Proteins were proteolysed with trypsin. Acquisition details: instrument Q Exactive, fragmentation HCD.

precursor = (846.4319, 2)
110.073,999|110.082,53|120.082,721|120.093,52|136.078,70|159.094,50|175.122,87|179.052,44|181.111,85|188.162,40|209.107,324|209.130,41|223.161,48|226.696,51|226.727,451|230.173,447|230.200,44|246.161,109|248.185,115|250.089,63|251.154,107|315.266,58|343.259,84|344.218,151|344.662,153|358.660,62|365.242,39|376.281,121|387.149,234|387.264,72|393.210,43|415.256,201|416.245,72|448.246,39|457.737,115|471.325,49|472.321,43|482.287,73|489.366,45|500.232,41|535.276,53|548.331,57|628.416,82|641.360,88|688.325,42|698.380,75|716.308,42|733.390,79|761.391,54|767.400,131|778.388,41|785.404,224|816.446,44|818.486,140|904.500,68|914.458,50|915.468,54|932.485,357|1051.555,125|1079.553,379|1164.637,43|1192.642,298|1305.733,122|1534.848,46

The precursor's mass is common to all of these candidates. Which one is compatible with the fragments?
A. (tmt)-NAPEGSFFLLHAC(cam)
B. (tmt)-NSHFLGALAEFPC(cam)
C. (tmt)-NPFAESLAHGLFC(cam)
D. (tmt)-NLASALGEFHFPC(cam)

A
Matched fragment ions of the b and y series: 13 for A, 2 for B, 2 for C and 2 for D.

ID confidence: 0.99
What each peak is: 110.073 is Imm-H; 120.082 is Imm-F; 179.052 is y1; 181.111 is HA-28 internal; 209.107 is HA internal; 223.161 is LH-28 internal; 230.173 is cleaved tag; 250.089 is y2; 251.154 is LH internal; 344.218 is b1; 387.149 is y3; 387.264 is a2; 415.256 is b2; 500.232 is y4; 641.360 is b4; 698.380 is b5; 767.400 is b6-18; 785.404 is b6; 904.500 is a7; 914.458 is b7-18; 915.468 is b7-17; 932.485 is b7; 1051.555 is a8; 1079.553 is b8; 1164.637 is a9; 1192.642 is b9; 1305.733 is b10